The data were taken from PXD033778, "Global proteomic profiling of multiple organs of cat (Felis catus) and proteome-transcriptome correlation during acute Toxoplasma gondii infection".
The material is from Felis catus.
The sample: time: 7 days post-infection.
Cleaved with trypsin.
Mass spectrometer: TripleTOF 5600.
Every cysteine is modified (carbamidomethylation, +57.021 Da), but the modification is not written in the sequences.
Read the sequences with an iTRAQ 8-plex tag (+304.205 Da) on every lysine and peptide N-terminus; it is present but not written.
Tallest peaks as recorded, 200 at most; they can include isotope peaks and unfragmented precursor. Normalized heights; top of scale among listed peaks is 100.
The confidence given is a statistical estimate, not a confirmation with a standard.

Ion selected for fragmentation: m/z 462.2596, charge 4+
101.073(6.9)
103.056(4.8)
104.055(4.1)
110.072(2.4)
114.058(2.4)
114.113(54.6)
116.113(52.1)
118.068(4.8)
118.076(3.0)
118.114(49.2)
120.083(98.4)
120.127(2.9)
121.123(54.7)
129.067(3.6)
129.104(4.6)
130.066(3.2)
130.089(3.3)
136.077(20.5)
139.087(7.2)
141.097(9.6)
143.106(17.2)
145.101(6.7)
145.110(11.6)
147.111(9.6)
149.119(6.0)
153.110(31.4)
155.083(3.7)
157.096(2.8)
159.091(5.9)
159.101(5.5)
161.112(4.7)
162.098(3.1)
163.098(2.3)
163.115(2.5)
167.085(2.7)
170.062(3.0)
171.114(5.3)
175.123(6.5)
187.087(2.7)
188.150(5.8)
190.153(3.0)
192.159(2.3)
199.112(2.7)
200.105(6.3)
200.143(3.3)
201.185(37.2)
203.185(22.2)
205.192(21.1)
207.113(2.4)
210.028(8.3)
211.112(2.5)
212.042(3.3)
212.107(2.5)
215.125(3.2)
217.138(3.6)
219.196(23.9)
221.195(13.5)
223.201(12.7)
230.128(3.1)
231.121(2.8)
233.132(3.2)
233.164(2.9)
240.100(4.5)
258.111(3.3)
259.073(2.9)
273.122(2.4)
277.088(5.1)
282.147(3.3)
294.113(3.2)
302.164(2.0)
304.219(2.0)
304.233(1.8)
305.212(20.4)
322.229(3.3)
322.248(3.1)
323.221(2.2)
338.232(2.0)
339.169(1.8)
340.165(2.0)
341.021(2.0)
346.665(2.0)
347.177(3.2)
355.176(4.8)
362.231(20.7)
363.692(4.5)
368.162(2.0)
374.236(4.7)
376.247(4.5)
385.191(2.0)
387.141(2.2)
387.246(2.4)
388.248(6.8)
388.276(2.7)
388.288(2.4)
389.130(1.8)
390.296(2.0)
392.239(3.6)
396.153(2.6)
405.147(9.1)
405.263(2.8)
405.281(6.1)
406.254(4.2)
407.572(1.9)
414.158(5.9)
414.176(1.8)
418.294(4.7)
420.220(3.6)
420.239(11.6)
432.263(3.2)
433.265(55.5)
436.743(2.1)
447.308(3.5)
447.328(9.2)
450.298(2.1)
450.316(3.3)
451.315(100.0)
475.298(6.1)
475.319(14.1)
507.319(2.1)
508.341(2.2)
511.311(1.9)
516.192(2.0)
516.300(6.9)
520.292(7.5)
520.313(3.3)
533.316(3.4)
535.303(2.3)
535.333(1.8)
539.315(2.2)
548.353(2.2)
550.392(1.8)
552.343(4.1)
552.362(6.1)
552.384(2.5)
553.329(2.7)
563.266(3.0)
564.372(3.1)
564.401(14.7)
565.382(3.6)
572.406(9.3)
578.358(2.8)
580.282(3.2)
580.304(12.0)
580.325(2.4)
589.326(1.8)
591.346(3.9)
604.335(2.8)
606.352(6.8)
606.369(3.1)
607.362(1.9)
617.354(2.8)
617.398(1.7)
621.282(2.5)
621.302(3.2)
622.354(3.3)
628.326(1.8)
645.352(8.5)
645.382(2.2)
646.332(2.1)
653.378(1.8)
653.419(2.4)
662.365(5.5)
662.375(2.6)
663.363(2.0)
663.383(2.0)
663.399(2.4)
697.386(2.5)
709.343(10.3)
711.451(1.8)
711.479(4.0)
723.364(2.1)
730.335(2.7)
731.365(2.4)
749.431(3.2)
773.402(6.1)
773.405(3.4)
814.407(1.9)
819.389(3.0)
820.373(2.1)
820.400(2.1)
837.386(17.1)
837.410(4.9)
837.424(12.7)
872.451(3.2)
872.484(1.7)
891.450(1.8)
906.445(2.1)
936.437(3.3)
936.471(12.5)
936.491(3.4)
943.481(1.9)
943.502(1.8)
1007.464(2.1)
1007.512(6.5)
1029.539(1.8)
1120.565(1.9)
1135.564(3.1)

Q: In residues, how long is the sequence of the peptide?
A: Residue count: 10.

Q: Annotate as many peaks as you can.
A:
  451.315 y1
  564.401 y2
  711.479 y3
  433.265 b1
  580.304 b2
  709.343 b3
  837.410 b4
  936.471 b5
  1007.512 b6
  1135.564 b7
  563.266 b2-NH3
  645.352 b3-CH4SO
  773.405 b4-CH4SO
  819.389 b4-H2O
  820.373 b4-NH3
  405.281 a1
  104.055 Imm-M
  305.212 tag ion
  114.113 tag reporter
  116.113 tag reporter
  118.114 tag reporter
  820.400 b4-H2O isotope

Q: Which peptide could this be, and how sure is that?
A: QM(+15.99)EQVAQFLK (confidence 99%)